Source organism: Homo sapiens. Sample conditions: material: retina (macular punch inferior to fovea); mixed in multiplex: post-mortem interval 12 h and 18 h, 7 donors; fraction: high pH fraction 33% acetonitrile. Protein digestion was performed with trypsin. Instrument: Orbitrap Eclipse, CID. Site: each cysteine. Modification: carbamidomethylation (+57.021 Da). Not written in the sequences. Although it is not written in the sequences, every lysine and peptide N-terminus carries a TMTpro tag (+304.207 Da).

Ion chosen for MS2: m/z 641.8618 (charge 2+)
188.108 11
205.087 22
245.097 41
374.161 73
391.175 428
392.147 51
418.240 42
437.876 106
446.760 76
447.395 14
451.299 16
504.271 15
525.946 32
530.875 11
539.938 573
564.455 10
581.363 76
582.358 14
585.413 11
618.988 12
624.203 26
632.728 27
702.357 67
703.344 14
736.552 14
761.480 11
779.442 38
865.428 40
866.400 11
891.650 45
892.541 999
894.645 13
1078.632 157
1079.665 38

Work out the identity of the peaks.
{"391.175": "y2", "504.271": "y3", "702.357": "y5", "865.428": "y6", "581.363": "b2", "779.442": "b4", "892.541": "b5", "1078.632": "b6", "582.358": "b2 iso1"}

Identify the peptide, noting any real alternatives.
{"IYPTIWW": 0.98}

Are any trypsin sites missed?
It has none.

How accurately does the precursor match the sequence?
Using the theoretical m/z of 641.8614, one obtains an error of +0.6 ppm.

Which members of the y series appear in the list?
y2, y3, y5 and y6.

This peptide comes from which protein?
Glucose-6-phosphate 1-dehydrogenase (G6PD, P11413), residues 48 to 54.